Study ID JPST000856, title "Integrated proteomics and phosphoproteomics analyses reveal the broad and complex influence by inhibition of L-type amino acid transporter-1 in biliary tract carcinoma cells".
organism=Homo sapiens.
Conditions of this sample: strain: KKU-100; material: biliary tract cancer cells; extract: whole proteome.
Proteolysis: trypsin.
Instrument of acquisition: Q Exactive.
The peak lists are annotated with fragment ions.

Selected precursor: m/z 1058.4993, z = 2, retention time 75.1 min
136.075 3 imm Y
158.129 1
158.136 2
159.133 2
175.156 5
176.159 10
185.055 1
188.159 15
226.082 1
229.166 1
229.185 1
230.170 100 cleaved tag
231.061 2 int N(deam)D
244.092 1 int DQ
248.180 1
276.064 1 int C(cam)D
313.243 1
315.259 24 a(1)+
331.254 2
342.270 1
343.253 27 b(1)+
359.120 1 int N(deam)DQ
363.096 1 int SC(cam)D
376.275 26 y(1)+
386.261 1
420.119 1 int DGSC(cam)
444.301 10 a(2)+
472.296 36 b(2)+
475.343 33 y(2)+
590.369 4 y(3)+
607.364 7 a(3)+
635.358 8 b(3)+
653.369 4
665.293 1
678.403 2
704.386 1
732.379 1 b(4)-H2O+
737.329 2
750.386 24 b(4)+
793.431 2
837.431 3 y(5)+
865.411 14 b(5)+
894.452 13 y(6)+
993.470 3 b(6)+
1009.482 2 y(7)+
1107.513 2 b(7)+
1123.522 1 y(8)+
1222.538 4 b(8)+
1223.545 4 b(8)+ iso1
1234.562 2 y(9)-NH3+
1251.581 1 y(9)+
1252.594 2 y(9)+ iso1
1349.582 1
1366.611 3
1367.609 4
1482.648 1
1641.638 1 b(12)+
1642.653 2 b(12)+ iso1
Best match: (tmt)-IEYN(deam)DQNDGSC(cam)DVK(tmt)
Estimated confidence: fairly high
PTMs: a TMT 6/10/11-plex tag on the N-terminus, deamidation on N4, carbamidomethylation on C11 and a TMT 6/10/11-plex tag on K14 | Theoretical neutral mass: 2114.9832 Da | Matched intensity: 84% | Backbone bonds with an ion: 12 of 13 | Source protein: Filamin-B (FLNB, O75369) | Protein positions: 594-607 | Taxon: Homo sapiens | Order taken from the database: S10-C11